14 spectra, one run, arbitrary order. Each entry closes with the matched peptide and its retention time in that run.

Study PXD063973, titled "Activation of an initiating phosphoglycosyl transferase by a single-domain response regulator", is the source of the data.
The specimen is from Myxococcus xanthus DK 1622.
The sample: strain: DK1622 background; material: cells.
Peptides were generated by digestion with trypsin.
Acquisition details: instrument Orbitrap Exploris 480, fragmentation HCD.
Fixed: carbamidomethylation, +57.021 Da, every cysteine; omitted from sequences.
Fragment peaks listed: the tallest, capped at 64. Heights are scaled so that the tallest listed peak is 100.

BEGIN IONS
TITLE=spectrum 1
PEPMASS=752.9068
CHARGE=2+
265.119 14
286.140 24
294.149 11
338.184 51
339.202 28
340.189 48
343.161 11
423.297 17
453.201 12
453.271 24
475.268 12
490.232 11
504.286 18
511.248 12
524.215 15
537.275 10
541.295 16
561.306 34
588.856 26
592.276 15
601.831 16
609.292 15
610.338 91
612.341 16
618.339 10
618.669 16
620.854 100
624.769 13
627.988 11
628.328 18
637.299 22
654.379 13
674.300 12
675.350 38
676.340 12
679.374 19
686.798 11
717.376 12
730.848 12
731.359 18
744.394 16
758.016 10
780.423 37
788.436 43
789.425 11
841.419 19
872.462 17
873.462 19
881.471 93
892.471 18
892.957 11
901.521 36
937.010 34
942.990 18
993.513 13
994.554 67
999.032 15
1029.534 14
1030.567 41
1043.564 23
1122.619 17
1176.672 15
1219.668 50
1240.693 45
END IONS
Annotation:
265.119,b2
294.149,y2
338.184,y6^2+
340.189,internal-PLE
453.271,internal-PLEI
504.286,y4
561.306,y5
588.856,y11-CH4SO^2+
612.341,y11-NH3^2+
620.854,y11^2+
675.350,y6
717.376,b6
744.394,precursor-NH3^2+
788.436,y7
901.521,y8
1030.567,y9
1240.693,y11
Best hit: YTPLEIINGPLM(ox)K
Posterior probability: 99%
Other candidates: none found
Recorded at 31.3 min

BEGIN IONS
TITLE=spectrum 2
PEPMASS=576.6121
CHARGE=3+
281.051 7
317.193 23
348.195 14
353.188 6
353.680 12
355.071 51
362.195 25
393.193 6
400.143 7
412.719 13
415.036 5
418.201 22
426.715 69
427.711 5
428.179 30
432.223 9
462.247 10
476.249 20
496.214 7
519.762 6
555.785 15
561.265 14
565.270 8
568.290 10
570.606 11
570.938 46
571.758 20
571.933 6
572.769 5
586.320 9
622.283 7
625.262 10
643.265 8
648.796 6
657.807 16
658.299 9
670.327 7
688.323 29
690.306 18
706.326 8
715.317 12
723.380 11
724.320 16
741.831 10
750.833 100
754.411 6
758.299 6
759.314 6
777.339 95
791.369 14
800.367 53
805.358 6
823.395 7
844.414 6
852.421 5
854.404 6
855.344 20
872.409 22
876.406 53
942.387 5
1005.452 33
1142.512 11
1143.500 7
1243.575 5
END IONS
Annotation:
317.193,y3
353.188,b7-H2O^2+
353.680,b7-NH3^2+
362.195,b7^2+
418.201,b8-NH3^2+
426.715,b8^2+
432.223,y4
476.249,b9^2+
519.762,b10^2+
561.265,y5
570.606,precursor-H2O^3+
570.938,precursor-NH3^3+
571.758,y10^2+
586.320,b6
622.283,y11^2+
657.807,y12^2+
690.306,y6
706.326,b13^2+
715.317,y13^2+
723.380,b7
741.831,b14^2+
750.833,y14^2+
777.339,y7
791.369,y15-H2O^2+
800.367,y15^2+
852.421,b8
876.406,y8
1005.452,y9
1142.512,y10
Best hit: KVADATHEVSEEDAAR
Posterior probability: 99%
Other candidates: none found
Recorded at 8.6 min

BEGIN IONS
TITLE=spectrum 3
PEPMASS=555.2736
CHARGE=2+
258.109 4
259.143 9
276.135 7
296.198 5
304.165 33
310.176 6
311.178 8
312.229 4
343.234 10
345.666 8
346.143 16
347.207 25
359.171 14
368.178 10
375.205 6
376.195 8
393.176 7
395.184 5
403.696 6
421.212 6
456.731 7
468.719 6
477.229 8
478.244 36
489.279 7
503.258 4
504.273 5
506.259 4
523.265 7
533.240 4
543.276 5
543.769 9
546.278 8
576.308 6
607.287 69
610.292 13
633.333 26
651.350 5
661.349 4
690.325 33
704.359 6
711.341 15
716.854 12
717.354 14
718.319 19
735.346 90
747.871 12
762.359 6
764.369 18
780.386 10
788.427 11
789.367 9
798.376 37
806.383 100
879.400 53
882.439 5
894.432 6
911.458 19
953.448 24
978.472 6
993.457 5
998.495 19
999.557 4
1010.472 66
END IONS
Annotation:
258.109,internal-QE
276.135,internal-GFA
304.165,b3
347.207,y3
359.171,y6-H2O^2+
368.178,y6^2+
375.205,b4
395.184,y7-NH3^2+
403.696,y7^2+
468.719,y8-NH3^2+
477.229,y8^2+
478.244,y4
503.258,b5
607.287,y5
718.319,y6-NH3
735.346,y6
806.383,y7
953.448,y8
1010.472,y9
Best hit: VGFAQEMTAR
Posterior probability: 99%
Other candidates: none found
Looks chimeric with: MVDMGSLGSGR (2+), giving b3 346.143, y4 376.195, y5 489.279, y6 576.308, y7 633.333, y8 764.369, y9 879.400, y10 978.472
Recorded at 19.0 min

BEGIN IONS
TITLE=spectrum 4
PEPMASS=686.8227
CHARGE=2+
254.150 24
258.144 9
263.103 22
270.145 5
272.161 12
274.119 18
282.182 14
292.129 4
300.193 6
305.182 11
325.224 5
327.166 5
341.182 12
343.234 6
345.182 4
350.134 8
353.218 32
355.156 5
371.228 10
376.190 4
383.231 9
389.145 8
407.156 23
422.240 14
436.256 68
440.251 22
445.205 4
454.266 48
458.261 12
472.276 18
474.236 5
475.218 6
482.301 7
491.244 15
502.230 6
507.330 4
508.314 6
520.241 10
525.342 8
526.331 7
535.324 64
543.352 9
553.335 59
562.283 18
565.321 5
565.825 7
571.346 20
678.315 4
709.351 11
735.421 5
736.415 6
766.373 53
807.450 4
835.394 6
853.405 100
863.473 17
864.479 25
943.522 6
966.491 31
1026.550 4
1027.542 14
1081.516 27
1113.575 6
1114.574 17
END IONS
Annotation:
258.144,internal-LSG
274.119,b3-H2O
292.129,b3
305.182,y3
350.134,internal-SFD
376.190,internal-FDL
389.145,b4-H2O
407.156,b4
491.244,y5
502.230,b5-H2O
520.241,b5
562.283,y6
678.315,precursor-NH3^2+
709.351,y7
766.373,y8
835.394,y9-H2O
853.405,y9
966.491,y10
1081.516,y11
Best hit: GSFDLSGFAGESAK
Posterior probability: 99%
Other candidates: none found
Recorded at 25.5 min

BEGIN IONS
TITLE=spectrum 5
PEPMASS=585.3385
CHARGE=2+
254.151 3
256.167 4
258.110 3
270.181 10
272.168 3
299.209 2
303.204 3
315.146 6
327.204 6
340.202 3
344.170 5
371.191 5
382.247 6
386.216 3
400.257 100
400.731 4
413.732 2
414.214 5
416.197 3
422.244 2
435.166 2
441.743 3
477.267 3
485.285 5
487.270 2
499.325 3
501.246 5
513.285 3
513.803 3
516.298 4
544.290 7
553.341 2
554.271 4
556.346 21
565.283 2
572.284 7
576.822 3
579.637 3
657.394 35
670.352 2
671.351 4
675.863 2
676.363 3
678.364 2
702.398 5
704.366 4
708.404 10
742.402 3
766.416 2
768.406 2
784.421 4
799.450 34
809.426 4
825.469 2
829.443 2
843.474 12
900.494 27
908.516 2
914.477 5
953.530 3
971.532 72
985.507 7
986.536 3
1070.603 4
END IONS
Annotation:
254.151,internal-GVP
270.181,b3
299.209,a4
303.204,y3
315.146,internal-AGW
327.204,b4
382.247,y4-H2O
400.257,y4
413.732,y8-NH3^2+
414.214,internal-VAGW
416.197,internal-AGWT
422.244,y8^2+
441.743,y9-H2O^2+
477.267,y10-H2O^2+
485.285,a5
499.325,y5
513.285,b5
556.346,y6
576.822,precursor-NH3^2+
657.394,y7
671.351,b7
825.469,y8-H2O
843.474,y8
900.494,y9
953.530,y10-H2O
971.532,y10
1070.603,y11
Best hit: VVAGWTGVPVGK
Posterior probability: 99%
Other candidates: none found
Recorded at 23.5 min

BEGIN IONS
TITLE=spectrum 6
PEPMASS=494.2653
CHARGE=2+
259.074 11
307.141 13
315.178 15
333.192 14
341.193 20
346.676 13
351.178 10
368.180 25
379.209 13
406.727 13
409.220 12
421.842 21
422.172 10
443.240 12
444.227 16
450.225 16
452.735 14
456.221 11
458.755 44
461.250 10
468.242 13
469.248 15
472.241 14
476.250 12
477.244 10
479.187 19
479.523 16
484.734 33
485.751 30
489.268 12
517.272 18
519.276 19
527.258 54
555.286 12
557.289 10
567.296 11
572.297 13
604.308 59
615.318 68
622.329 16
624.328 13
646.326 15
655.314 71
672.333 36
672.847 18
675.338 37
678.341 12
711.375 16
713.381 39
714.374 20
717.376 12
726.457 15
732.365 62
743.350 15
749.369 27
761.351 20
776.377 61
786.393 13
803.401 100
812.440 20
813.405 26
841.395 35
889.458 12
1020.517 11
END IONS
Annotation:
450.225,y10-NH3^2+
485.751,precursor-NH3^2+
517.272,y5
604.308,y6
675.338,y7
732.365,y8
803.401,y9
813.405,b10
Best hit: ALAGASGVDAR
Posterior probability: 99%
Other candidates: none found
Recorded at 12.0 min

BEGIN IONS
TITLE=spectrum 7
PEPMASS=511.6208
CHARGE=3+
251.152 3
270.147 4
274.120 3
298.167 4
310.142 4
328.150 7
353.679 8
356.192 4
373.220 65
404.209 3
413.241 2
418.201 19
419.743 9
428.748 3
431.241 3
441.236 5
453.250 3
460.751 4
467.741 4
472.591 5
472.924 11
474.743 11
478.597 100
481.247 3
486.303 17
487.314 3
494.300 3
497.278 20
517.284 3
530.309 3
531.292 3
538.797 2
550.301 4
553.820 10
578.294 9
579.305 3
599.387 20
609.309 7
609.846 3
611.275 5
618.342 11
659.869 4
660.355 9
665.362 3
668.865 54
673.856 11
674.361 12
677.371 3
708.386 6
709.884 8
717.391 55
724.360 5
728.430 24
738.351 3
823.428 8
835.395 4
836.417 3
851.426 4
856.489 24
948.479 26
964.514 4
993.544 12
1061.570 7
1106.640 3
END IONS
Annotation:
251.152,internal-LH
310.142,internal-PTE-H2O
328.150,internal-PTE
356.192,y3-NH3
373.220,y3
419.743,y7-H2O^2+
428.748,y7^2+
441.236,internal-PTEL
467.741,b8^2+
478.597,y12^3+
486.303,y4
497.278,y8^2+
553.820,y9^2+
578.294,internal-PTELH
599.387,y5
618.342,y10^2+
660.355,y11-NH3^2+
668.865,y11^2+
708.386,y12-H2O^2+
717.391,y12^2+
728.430,y6
856.489,y7
993.544,y8
1106.640,y9
Best hit: VPTELHQELIPTR
Posterior probability: 99%
Other candidates: none found
Recorded at 20.4 min

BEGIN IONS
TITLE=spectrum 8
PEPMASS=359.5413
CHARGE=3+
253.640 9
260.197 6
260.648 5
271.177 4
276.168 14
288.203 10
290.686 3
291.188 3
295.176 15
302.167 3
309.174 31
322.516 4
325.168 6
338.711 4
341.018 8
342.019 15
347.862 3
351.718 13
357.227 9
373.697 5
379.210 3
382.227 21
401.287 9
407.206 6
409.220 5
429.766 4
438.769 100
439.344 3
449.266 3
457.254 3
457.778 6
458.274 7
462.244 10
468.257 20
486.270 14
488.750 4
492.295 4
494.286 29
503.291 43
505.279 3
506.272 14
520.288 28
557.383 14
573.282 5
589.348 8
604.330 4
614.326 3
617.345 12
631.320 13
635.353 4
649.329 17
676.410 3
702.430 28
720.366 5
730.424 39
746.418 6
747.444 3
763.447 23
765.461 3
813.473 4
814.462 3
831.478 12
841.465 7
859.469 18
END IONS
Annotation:
260.197,y2
338.711,y5^2+
357.227,internal-LSR
382.227,y6^2+
407.206,internal-SRY
429.766,y7-H2O^2+
438.769,y7^2+
486.270,internal-ELSR
494.286,y8-H2O^2+
503.291,y8^2+
520.288,internal-LSRY
676.410,y5
720.366,b6
746.418,y6-NH3
763.447,y6
Best hit: AELSRYPIK
Posterior probability: 99%
Other candidates: none found
Recorded at 13.9 min

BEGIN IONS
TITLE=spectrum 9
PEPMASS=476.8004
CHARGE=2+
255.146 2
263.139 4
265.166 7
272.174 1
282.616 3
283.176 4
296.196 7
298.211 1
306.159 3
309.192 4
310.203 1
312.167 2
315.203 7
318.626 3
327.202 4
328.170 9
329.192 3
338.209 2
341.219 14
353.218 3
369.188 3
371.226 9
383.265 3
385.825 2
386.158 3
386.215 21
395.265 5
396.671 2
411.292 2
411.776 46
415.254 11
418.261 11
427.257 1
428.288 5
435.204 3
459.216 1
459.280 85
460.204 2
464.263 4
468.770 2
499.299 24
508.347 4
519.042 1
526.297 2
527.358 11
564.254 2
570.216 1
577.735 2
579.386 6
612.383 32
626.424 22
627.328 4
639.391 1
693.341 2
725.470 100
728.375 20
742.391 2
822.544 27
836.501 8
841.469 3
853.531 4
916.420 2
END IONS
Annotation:
255.146,y2-NH3
272.174,y2
312.167,y3-NH3
329.192,y3
341.219,b3
369.188,y4-NH3
386.215,y4
499.299,y5
612.383,y6
725.470,y7
836.501,y8-NH3
853.531,y8
Best hit: VQLLLGGPR
Posterior probability: 99%
Other candidates: none found
Recorded at 24.3 min

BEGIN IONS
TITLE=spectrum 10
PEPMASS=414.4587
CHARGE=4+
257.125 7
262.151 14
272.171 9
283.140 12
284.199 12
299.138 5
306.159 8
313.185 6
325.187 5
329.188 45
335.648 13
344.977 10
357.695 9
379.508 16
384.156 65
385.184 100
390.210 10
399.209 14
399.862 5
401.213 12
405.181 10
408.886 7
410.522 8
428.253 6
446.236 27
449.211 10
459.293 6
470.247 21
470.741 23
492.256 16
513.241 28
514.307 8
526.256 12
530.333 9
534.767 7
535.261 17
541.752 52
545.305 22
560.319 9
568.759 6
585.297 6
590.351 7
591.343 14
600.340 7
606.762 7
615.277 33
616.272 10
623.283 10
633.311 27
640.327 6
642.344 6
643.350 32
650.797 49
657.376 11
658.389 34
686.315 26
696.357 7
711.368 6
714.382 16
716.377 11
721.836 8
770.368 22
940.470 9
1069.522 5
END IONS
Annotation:
262.151,y2
284.199,b3
313.185,internal-VAAA
399.209,y3
410.522,y10^3+
470.247,y4
470.741,y8^2+
526.256,y9-H2O^2+
535.261,y9^2+
606.762,y10-NH3^2+
615.277,y10^2+
633.311,y5
650.797,y11^2+
686.315,y12^2+
721.836,y13^2+
770.368,y6
940.470,y8
1069.522,y9
Best hit: IVAAACEGLHYAHSR
Posterior probability: 99%
Other candidates: none found
Recorded at 14.6 min

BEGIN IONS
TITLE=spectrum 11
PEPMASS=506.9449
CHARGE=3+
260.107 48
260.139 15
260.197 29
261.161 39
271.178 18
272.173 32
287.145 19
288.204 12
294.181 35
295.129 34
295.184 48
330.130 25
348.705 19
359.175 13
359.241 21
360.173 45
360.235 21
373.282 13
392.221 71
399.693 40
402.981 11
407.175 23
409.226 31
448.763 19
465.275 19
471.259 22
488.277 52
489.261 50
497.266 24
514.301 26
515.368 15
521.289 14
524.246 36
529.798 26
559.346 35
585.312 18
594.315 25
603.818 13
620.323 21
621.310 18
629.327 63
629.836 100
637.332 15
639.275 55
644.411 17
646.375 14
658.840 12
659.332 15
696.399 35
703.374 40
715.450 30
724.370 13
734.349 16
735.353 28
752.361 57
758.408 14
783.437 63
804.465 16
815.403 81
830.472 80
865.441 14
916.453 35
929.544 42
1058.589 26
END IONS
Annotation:
261.161,b2
330.130,internal-AEE
465.275,y8^2+
515.368,y4
521.289,y9-NH3^2+
529.798,y9^2+
585.312,y10-H2O^2+
594.315,y10^2+
629.836,y11^2+
644.411,y5
703.374,y12^2+
715.450,y6
830.472,y7
929.544,y8
1058.589,y9
Best hit: IFAEEVDAELVKR
Posterior probability: 99%
Other candidates: none found
Recorded at 23.9 min

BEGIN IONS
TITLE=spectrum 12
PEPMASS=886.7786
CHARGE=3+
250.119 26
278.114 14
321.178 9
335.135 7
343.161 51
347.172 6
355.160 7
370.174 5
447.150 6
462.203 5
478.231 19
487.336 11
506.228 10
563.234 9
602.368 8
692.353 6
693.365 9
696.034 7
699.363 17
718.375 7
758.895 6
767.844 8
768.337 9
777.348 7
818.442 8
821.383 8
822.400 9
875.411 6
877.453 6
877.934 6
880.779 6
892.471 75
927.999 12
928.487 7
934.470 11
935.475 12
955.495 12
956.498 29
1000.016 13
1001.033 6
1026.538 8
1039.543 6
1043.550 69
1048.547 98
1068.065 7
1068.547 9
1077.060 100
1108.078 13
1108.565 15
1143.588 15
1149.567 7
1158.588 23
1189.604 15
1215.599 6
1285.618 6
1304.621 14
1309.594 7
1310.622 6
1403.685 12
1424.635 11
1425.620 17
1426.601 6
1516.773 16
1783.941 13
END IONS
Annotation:
250.119,internal-NY-CO
278.114,internal-NY
335.135,internal-NYG
343.161,b3
478.231,a4
487.336,y4
506.228,b4
602.368,y5
758.895,y13^2+
818.442,y7
880.779,precursor-H2O^3+
892.471,y16^2+
927.999,y17^2+
955.495,y8
956.498,y18^2+
1000.016,y19^2+
1026.538,y9
1039.543,y20-H2O^2+
1048.547,y20^2+
1068.065,y21-H2O^2+
1068.547,y21-NH3^2+
1077.060,y21^2+
1149.567,y22-H2O^2+
1158.588,y22^2+
1189.604,y10
1215.599,y23^2+
1304.621,y11
1403.685,y12
1516.773,y13
1783.941,y16
Best hit: VENYGPSGAPAVLVDYAHTDDALKR
Posterior probability: 99%
Other candidates: none found
Looks chimeric with: FAQDCDVLEEELSSK (2+), giving y3 321.178, b3 347.172, b4 462.203, y6 692.353, y8 934.470
Recorded at 25.7 min

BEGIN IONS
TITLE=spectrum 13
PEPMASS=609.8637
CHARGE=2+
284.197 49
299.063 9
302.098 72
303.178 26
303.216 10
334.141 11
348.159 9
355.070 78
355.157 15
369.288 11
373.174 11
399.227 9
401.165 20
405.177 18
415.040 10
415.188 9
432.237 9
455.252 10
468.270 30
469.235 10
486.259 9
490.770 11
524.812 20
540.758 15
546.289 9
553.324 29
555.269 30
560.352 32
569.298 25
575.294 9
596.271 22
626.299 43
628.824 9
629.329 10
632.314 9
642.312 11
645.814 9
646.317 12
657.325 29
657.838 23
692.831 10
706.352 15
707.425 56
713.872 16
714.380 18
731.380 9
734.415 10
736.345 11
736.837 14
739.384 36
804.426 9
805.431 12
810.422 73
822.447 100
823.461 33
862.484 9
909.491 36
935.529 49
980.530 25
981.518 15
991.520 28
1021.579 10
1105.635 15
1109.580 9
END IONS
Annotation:
284.197,b3
303.216,y2
399.227,internal-GLLD
468.270,y8^2+
524.812,y9^2+
553.324,y10^2+
560.352,y5
707.425,y6
804.426,y7-H2O
805.431,y7-NH3
822.447,y7
935.529,y8
1105.635,y10
Best hit: LGLLDFGSIKR
Posterior probability: 99%
Other candidates: none found
Looks chimeric with: GDEVLGFEAVALAHDGAR (3+), giving b3 302.098, y3 303.178, b4 401.165, y6 626.299, y7 739.384, y8 810.422, y9 909.491, y10 980.530
Recorded at 29.0 min

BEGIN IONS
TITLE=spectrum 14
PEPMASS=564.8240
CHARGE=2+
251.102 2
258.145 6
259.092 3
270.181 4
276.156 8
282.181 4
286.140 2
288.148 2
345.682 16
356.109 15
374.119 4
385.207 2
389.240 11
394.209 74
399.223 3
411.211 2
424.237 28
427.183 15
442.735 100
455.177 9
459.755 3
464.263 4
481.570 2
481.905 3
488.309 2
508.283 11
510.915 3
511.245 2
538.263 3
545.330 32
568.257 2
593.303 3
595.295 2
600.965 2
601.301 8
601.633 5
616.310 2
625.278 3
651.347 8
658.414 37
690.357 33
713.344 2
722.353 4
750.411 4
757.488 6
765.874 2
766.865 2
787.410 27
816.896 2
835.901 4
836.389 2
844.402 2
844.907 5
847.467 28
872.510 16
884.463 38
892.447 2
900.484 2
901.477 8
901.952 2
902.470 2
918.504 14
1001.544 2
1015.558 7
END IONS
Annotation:
282.181,b3
424.237,y7^2+
459.755,y8^2+
508.283,y9^2+
538.263,y4
651.347,y5
750.411,y6
847.467,y7
901.477,y8-NH3
918.504,y8
1015.558,y9
Best hit: IPAPVLEAYR
Posterior probability: 99%
Other candidates: none found
Looks chimeric with: EEDVLGVIEK (2+), giving b2 259.092, y2 276.156, b3 374.119, y3 389.240, y4 488.309, y5 545.330, y6 658.414, y8 872.510
Recorded at 25.0 min